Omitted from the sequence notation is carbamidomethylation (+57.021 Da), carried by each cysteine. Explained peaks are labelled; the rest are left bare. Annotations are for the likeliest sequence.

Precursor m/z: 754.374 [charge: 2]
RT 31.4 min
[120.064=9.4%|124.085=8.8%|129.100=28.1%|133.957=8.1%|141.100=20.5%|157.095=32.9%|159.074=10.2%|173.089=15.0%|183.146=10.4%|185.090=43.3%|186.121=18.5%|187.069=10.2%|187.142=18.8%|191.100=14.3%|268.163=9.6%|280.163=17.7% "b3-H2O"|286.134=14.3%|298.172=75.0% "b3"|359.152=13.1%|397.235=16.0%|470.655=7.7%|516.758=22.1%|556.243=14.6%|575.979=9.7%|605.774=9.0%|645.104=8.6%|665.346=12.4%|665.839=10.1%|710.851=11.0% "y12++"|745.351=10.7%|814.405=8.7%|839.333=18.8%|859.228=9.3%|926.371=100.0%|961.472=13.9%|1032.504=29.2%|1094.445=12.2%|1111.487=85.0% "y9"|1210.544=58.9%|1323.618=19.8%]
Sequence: SLPVFTFSDETHK
Confidence in the match: probable
Alternative assignments: SPLVFTFSDETHK (outside chance)
The order of two neighbouring residues is in doubt.
Elemental formula: C69H102N16O22
Cleavages seen: 3 of 12
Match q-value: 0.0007
Measured neutral mass: 1506.733 Da

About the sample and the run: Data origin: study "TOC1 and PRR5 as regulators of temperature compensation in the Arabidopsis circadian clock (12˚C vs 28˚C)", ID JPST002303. Sample origin: Arabidopsis thaliana. Digestion was done with trypsin. Acquisition: HCD on Orbitrap Exploris 480.